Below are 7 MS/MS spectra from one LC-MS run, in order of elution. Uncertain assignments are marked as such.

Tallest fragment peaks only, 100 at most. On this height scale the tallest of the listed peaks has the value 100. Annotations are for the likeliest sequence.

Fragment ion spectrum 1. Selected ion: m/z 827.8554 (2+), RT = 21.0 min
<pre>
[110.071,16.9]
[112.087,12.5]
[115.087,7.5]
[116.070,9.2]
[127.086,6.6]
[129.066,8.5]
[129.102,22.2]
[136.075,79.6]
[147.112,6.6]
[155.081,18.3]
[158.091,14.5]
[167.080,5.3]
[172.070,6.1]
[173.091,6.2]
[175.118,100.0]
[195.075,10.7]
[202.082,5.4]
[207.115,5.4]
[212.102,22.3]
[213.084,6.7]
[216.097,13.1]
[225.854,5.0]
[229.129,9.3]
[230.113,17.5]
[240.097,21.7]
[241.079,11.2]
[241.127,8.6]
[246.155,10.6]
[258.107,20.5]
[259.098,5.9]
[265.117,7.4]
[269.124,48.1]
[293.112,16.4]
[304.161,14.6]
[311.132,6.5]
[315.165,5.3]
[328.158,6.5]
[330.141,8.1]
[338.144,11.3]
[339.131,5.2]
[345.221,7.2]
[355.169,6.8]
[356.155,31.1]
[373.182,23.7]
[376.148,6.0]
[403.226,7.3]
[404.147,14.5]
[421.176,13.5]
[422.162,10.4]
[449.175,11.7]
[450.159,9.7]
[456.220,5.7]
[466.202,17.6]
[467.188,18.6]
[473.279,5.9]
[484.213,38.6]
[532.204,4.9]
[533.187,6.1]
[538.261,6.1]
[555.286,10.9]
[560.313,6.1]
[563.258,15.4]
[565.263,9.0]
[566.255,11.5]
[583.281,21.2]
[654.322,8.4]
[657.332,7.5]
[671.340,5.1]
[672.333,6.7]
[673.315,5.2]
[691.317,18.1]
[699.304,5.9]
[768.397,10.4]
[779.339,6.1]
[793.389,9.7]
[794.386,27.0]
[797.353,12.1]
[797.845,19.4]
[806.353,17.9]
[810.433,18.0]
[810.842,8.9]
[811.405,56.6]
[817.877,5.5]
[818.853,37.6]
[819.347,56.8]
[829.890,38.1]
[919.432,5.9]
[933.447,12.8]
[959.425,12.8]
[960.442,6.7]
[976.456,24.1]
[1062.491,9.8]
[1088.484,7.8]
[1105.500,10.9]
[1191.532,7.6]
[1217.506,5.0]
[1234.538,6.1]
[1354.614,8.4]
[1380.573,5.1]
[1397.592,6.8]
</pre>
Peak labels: 175.118 [y1]; 136.075 [Imm-Y]; 819.347 [prec-NH3²⁺]; 818.853 [prec-H2O²⁺]; 976.456 [y8]; 240.097 [b2-H2O]; 258.107 [b2]; 691.317 [y5]; 230.113 [a2]; 563.258 [y4]; 304.161 [y2]; 404.147 [b3-NH3]; 158.091 [y1-NH3]; 421.176 [b3]; 959.425 [y8-NH3]; 112.087 [Imm-R-NH3]; 241.079 [b2-NH3]; 1105.500 [y9]; 1088.484 [y9-NH3]; 403.226 [y3]; 1397.592 [y11]; 1234.538 [y10]; 533.187 [b4-NH3]; 699.304 [y11²⁺]; 919.432 [y7]; 673.315 [y5-H2O]; 1380.573 [y11-NH3]; 1217.506 [y10-NH3]; 532.204 [b4-H2O]
Candidate: QEYEEGGK[+43.0058]QC[+57.0215]VER [fairly high, 85%]
Theoretical neutral mass: 1653.7053 Da
Cleavages seen: 10 of 12
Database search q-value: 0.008

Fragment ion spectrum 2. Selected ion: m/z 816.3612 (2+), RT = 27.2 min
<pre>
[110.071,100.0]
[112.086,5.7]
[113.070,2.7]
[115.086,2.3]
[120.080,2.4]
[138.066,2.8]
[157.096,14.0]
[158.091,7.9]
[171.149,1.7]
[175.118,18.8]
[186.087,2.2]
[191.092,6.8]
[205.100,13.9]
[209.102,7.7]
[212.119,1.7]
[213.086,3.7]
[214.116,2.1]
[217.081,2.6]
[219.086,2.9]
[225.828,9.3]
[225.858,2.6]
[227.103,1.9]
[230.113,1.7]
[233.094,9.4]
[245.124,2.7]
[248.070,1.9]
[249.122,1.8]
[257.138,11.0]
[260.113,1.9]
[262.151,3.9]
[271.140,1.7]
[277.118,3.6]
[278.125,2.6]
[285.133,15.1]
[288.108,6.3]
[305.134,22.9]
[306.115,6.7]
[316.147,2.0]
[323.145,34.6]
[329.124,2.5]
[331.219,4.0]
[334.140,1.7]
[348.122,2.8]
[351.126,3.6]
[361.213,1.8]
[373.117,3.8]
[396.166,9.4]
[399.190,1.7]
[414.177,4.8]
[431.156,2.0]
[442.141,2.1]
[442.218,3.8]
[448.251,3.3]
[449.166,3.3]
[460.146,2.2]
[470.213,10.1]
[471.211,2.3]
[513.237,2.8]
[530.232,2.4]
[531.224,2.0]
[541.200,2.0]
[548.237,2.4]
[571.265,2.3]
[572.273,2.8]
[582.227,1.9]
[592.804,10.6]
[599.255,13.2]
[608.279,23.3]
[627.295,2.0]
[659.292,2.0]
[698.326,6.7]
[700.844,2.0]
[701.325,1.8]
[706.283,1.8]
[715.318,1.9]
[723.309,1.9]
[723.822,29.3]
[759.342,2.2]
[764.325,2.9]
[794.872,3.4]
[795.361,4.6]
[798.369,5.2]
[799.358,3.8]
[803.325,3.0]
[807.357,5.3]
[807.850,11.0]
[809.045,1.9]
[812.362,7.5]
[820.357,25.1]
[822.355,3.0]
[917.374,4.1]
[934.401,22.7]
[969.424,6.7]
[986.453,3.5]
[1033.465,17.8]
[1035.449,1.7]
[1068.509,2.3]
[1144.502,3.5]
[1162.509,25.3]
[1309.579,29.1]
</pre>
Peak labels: 110.071 [Imm-H]; 323.145 [b3]; 723.822 [y12²⁺]; 1309.579 [y11]; 1162.509 [y10]; 820.357 [y7]; 608.279 [y5]; 305.134 [b3-H2O]; 934.401 [y8]; 175.118 [y1]; 1033.465 [y9]; 285.133 [internal HF]; 599.255 [b5]; 807.850 [prec-NH3²⁺]; 257.138 [internal HF-CO]; 470.213 [b4]; 396.166 [internal HFE-H2O]; 158.091 [a2]; 209.102 [internal AH]; 812.362 [b7]; 306.115 [b3-NH3]; 698.326 [b6]; 112.086 [Imm-R-NH3]; 807.357 [prec-H2O²⁺]; 414.177 [internal HFE]; 917.374 [y8-NH3]; 262.151 [y2]; 442.218 [a4]; 373.117 [internal PDC[+57.0215]]; 213.086 [internal PD]; 277.118 [internal FE]; 1144.502 [y10-H2O]; 448.251 [y4]; 803.325 [y7-NH3]; 245.124 [y2-NH3]; 120.080 [Imm-F]; 460.146 [internal PDC[+57.0215]S]; 759.342 [y13²⁺]; 186.087 [b2]; 214.116 [internal VN]; 248.070 [internal C[+57.0215]S]; 582.227 [b5-NH3]; 723.309 [y6]; 706.283 [y6-NH3]; 249.122 [internal FE-CO]
Candidate: NAHFEVNPDC[+57.0215]SVSR [high, 99%]
Theoretical neutral mass: 1630.7158 Da
Cleavages seen: 12 of 13
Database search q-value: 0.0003
Protein's organism: Homo sapiens

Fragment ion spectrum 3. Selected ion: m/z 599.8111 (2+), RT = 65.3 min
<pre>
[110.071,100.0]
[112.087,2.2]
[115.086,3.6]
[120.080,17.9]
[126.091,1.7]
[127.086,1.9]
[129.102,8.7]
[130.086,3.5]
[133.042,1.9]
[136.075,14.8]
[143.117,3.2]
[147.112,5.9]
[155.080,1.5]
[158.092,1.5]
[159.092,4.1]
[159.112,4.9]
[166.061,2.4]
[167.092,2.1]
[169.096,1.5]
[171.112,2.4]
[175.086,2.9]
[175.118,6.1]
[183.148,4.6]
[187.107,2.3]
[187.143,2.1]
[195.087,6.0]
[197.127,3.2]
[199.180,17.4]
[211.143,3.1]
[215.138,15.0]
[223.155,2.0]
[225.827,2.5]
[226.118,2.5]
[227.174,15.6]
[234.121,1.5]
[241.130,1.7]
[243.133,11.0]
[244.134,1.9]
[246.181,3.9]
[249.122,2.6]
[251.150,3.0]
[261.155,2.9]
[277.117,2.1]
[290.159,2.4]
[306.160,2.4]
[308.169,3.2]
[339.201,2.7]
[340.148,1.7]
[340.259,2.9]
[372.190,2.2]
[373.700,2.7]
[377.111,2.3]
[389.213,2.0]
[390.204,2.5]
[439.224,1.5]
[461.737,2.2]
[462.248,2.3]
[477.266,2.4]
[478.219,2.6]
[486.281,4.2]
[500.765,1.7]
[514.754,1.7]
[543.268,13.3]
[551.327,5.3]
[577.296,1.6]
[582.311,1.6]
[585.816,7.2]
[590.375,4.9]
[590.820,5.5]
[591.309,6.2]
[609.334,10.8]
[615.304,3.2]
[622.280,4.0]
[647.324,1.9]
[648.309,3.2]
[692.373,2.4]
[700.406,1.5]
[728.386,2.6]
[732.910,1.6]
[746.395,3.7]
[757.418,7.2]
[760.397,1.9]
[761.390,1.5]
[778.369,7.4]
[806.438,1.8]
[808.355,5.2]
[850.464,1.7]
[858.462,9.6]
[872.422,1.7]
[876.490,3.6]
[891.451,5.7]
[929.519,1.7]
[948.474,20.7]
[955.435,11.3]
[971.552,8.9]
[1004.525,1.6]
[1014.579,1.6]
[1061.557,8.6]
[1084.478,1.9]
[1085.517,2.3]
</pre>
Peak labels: 110.071 [Imm-H]; 215.138 [a2]; 136.075 [Imm-Y]; 243.133 [b2]; 609.334 [y5]; 591.309 [prec-NH3²⁺]; 175.118 [y1]; 746.395 [y6]; 308.169 [internal LHG]; 373.700 [y6²⁺]; 728.386 [y6-H2O]; 112.087 [Imm-R-NH3]; 647.324 [b6]; 760.397 [b7]; 340.148 [b3]; 158.092 [y1-NH3]; 439.224 [y3]
Candidate: ELD[-18.0106]LHGLYTR [low, 60%]

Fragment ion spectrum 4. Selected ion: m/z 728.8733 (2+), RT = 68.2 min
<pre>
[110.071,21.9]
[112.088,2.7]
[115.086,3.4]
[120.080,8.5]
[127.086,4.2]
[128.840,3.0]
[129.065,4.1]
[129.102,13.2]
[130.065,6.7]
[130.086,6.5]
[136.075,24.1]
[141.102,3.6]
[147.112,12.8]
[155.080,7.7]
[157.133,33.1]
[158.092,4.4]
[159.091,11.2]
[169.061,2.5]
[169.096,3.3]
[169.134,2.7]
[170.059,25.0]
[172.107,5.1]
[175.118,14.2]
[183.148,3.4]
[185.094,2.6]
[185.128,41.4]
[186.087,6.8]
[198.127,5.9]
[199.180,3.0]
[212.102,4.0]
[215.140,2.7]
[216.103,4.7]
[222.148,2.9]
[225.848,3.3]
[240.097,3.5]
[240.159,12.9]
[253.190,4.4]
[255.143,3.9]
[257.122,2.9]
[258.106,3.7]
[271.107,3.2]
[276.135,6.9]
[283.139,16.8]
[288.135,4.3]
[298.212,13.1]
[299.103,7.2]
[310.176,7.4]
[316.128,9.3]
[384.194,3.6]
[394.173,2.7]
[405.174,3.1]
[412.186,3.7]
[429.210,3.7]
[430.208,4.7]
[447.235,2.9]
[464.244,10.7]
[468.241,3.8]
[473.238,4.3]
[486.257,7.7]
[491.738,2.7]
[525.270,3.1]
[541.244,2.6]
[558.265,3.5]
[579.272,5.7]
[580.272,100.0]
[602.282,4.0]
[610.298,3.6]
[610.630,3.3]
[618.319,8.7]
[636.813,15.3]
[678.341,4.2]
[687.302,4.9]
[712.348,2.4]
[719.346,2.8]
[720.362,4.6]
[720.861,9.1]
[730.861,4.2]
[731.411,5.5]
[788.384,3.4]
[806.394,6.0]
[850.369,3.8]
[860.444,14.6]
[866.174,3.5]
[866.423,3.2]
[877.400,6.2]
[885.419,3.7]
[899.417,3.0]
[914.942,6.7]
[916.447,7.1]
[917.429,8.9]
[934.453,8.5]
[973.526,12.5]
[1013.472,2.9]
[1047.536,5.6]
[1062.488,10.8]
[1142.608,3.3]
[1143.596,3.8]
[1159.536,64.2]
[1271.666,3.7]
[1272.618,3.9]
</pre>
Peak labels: 580.272 [y9²⁺]; 1159.536 [y9]; 185.128 [b2]; 157.133 [a2]; 136.075 [Imm-Y]; 283.139 [internal PGQ]; 636.813 [y10²⁺]; 129.102 [y1-H2O]; 298.212 [b3]; 147.112 [y1]; 1062.488 [y8]; 120.080 [Imm-F]; 155.080 [internal PG]; 310.176 [y2]; 276.135 [internal QF]; 186.087 [internal GQ]; 130.086 [y1-NH3]; 877.400 [y6]; 430.208 [internal PGQF]; 720.362 [prec-NH3²⁺]; 158.092 [internal GQ-CO]; 473.238 [y3]; 127.086 [internal PG-CO]; 602.282 [y4]; 1272.618 [y10]; 258.106 [internal QE]; 240.097 [internal QE-H2O]; 558.265 [internal PGQFQ]; 405.174 [internal FQE]
Candidate: ALIPGQFQEYYK [high, 99%]
Theoretical neutral mass: 1455.7398 Da
Cleavages seen: 8 of 11
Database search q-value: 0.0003
Protein's organism: Homo sapiens

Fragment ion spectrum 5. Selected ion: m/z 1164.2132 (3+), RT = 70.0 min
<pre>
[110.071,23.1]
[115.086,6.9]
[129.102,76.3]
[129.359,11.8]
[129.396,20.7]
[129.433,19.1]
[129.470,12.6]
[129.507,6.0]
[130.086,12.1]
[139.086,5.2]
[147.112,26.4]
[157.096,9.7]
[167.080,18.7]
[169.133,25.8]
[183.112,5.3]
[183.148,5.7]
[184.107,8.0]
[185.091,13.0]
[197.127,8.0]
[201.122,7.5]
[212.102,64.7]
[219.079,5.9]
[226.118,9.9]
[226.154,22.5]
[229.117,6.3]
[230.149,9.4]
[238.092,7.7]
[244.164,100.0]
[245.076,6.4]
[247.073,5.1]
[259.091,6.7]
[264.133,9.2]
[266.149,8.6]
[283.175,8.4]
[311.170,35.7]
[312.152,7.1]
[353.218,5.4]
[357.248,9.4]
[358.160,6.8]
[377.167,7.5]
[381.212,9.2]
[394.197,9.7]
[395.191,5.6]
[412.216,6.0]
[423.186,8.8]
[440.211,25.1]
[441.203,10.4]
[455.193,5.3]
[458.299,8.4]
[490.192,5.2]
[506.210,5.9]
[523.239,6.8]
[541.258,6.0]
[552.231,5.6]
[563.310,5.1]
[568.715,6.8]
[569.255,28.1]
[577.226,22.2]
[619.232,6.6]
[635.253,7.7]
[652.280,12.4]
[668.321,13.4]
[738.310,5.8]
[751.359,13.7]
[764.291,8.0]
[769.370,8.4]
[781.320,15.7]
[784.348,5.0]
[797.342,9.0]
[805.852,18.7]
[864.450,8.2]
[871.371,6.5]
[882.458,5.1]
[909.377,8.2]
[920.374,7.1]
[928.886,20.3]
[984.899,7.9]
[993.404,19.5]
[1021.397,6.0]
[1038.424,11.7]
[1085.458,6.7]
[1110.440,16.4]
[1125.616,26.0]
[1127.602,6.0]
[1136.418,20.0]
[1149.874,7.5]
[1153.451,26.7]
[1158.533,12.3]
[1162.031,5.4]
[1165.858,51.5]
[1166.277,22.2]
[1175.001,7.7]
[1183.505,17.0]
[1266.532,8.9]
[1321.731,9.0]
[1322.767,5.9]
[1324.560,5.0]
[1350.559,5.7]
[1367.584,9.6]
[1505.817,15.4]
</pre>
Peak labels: 244.164 [y2]; 129.102 [y1-H2O]; 212.102 [internal PN]; 311.170 [internal VPN]; 569.255 [internal PNVEE]; 1153.451 [b9]; 147.112 [y1]; 1125.616 [y10]; 169.133 [internal PV-CO]; 440.211 [internal PNVE]; 110.071 [Imm-H]; 226.154 [y2-H2O]; 577.226 [b9²⁺]; 928.886 [b15²⁺]; 1136.418 [b9-NH3]; 993.404 [b16²⁺]; 805.852 [b13²⁺]; 167.080 [internal PS-H2O]; 1183.505 [b20²⁺]; 781.320 [b6]; 1505.817 [y14]; 668.321 [internal PNVEEV]; 185.091 [internal PS]; 652.280 [b5]; 1158.533 [prec-NH3³⁺]; 130.086 [y1-NH3]; 1038.424 [b8]; 394.197 [b3]; 157.096 [internal PS-CO]; 1367.584 [b11]; 230.149 [internal TK]; 357.248 [y3]; 381.212 [internal PSPV]; 1321.731 [y12]; 797.342 [b13-NH3²⁺]; 1266.532 [b10]; 458.299 [y4]; 909.377 [b7]; 184.107 [internal PN-CO]; 764.291 [b6-NH3]; 197.127 [internal PV]; 984.899 [b16-NH3²⁺]; 1175.001 [b20-NH3²⁺]; 238.092 [b2]; 635.253 [b5-NH3]; 201.122 [internal VT]; 377.167 [b3-NH3]; 920.374 [b15-NH3²⁺]; 568.715 [b9-NH3²⁺]; 523.239 [b4]; 358.160 [internal EDL]; 259.091 [internal EE]; 1085.458 [b18²⁺]; 871.371 [b14²⁺]; 245.076 [internal ED]; 229.117 [internal DL]; 1021.397 [b8-NH3]; 506.210 [b4-NH3]; 219.079 [internal DM-CO]; 1350.559 [b11-NH3]; 455.193 [b7²⁺]; 183.112 [internal VT-H2O]; 490.192 [internal KDMD]; 563.310 [y10²⁺]; 247.073 [internal DM]
Candidate: [+43.0058]-GHREEEQEDLTKDMDEPSPVPNVEEVTLPK [fairly high, 90%]
Theoretical neutral mass: 3489.6206 Da
Cleavages seen: 20 of 29
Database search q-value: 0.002
Protein's organism: Homo sapiens

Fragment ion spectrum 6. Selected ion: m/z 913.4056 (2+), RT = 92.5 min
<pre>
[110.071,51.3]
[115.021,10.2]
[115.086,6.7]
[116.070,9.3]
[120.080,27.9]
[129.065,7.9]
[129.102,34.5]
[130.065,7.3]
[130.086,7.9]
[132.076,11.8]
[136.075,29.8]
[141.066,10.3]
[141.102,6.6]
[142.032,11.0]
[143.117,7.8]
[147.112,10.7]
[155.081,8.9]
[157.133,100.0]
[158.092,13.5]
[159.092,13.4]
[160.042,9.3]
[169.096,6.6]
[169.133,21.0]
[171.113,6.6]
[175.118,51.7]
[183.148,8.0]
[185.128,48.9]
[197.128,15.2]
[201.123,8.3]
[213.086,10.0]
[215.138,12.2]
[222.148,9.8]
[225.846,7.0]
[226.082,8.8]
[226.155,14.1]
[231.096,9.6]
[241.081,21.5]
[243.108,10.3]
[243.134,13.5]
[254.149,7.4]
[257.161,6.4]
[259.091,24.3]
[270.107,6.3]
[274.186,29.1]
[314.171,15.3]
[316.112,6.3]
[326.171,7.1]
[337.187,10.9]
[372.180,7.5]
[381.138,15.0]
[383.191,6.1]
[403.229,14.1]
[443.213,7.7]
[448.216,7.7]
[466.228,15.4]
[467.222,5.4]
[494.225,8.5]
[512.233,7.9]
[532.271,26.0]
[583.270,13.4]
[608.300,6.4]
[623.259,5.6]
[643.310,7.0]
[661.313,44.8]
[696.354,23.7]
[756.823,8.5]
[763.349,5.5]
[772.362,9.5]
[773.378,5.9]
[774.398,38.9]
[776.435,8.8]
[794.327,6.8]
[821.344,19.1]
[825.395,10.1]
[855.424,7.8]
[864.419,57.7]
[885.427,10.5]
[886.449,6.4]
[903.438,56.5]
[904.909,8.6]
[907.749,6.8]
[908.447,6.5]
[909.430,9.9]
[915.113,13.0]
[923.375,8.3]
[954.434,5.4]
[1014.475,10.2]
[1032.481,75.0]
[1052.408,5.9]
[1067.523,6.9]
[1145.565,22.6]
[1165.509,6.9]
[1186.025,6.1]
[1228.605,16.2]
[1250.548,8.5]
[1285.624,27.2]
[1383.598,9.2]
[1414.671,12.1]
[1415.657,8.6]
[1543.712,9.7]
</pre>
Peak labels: 157.133 [a2]; 1032.481 [y8]; 864.419 [prec-H3PO4²⁺]; 903.438 [y7]; 175.118 [y1]; 185.128 [b2]; 661.313 [y5]; 774.398 [y6]; 274.186 [y2]; 1285.624 [y11-H3PO4]; 532.271 [y4]; 259.091 [internal EE]; 696.354 [b7-H3PO4]; 1145.565 [y9]; 241.081 [internal EE-H2O]; 821.344 [y13²⁺]; 1228.605 [y10-H3PO4]; 314.171 [b3]; 403.229 [y3]; 243.134 [internal IE]; 158.092 [y1-NH3]; 583.270 [b6-H3PO4]; 215.138 [internal IE-CO]; 1414.671 [y12-H3PO4]; 885.427 [y7-H2O]; 1014.475 [y8-H2O]; 825.395 [b8-H3PO4]; 1543.712 [y13-H3PO4]; 231.096 [internal EE-CO]; 772.362 [y13-H3PO4²⁺]; 1383.598 [y11]; 756.823 [y12²⁺]; 923.375 [b8]; 443.213 [b4]; 1067.523 [b10-H3PO4]; 1165.509 [b10]; 794.327 [b7]; 257.161 [y2-NH3]; 316.112 [internal EEG]; 1052.408 [b9]; 954.434 [b9-H3PO4]
Candidate: AIEEGT[+79.9663]LEEIEEEVR [high, 99%]
Theoretical neutral mass: 1824.8030 Da
Cleavages seen: 12 of 14
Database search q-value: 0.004
Protein's organism: Homo sapiens

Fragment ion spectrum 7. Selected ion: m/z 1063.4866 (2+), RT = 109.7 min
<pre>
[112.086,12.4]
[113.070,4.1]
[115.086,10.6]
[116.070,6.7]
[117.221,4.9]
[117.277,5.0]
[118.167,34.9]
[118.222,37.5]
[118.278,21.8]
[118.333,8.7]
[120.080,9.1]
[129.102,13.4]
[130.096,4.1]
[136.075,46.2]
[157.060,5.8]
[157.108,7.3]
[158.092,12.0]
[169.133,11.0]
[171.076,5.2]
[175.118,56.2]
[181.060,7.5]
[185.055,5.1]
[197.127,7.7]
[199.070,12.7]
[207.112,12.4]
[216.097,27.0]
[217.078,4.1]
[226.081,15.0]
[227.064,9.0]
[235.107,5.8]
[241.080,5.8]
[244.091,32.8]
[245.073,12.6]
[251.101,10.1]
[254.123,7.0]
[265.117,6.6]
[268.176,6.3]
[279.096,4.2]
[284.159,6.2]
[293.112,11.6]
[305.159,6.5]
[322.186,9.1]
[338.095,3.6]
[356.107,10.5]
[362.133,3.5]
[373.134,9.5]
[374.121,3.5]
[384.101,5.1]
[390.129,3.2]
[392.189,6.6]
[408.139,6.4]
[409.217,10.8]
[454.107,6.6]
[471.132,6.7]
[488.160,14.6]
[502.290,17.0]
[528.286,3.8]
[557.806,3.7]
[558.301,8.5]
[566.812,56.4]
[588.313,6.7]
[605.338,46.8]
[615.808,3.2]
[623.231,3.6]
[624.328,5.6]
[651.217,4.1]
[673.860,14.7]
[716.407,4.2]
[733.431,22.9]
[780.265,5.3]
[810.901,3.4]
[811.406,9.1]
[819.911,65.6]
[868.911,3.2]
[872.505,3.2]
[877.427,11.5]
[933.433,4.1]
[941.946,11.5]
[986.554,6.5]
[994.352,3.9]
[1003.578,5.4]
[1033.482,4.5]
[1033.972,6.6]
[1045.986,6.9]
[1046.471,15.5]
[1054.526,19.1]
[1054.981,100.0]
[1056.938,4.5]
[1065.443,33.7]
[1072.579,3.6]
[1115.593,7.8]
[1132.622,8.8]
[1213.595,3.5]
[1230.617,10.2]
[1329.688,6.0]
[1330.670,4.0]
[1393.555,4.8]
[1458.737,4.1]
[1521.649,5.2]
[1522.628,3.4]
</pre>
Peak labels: 1054.981 [prec-NH3²⁺]; 819.911 [y13²⁺]; 566.812 [y9²⁺]; 175.118 [y1]; 605.338 [y5]; 136.075 [Imm-Y]; 244.091 [b2]; 216.097 [a2]; 733.431 [y6]; 502.290 [y8²⁺]; 226.081 [b2-H2O]; 673.860 [y11²⁺]; 488.160 [b4]; 245.073 [internal ED]; 112.086 [Imm-R-NH3]; 207.112 [internal SF-CO]; 158.092 [y1-NH3]; 293.112 [internal YE]; 877.427 [y14²⁺]; 941.946 [y15²⁺]; 169.133 [internal PV-CO]; 409.217 [y3]; 356.107 [b3-NH3]; 1230.617 [y10-NH3]; 251.101 [internal DY-CO]; 373.134 [b3]; 120.080 [Imm-F]; 811.406 [y13-NH3²⁺]; 322.186 [y2]; 227.064 [b2-NH3]; 1132.622 [y9]; 558.301 [y9-NH3²⁺]; 1115.593 [y9-NH3]; 197.127 [internal PV]; 157.108 [y1-H2O]; 588.313 [y5-NH3]; 471.132 [b4-NH3]; 265.117 [internal YE-CO]; 392.189 [y3-NH3]; 305.159 [y2-NH3]; 986.554 [y8-NH3]; 408.139 [internal EDY]; 284.159 [internal PVS]; 1329.688 [y11-NH3]; 235.107 [internal SF]; 624.328 [y10²⁺]; 1003.578 [y8]; 780.265 [b6]; 1521.649 [b12]; 1393.555 [b11]; 279.096 [internal DY]; 716.407 [y6-NH3]; 933.433 [y15-NH3²⁺]; 1458.737 [y12-NH3]; 651.217 [b5]; 994.352 [b8]; 528.286 [internal ENRK]; 557.806 [y9-H2O²⁺]; 623.231 [a5]; 810.901 [y13-H2O²⁺]; 390.129 [internal EDY-H2O]; 872.505 [y7-NH3]; 868.911 [y14-NH3²⁺]; 615.808 [y10-NH3²⁺]
Candidate: NEEDYEVDENRKPVSFR [high, 99%]
Theoretical neutral mass: 2124.9712 Da
Cleavages seen: 13 of 16
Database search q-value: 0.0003
Protein's organism: Homo sapiens

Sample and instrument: The sample originates from Homo sapiens. Structural study of the recombinant 13-subunit human PBAF chromatin remodeling complex bound to an in vitro acetylated nucleosome in the ADP-BeF3 state. Cross-linking mass spectrometry of the PBAF-nucleosome complex supported cryo-EM model building; the three runs are repeat injections of one cross-linked sample. Protein cleavage by trypsin. Tandem mass spectra were obtained on Q Exactive by means of HCD fragmentation.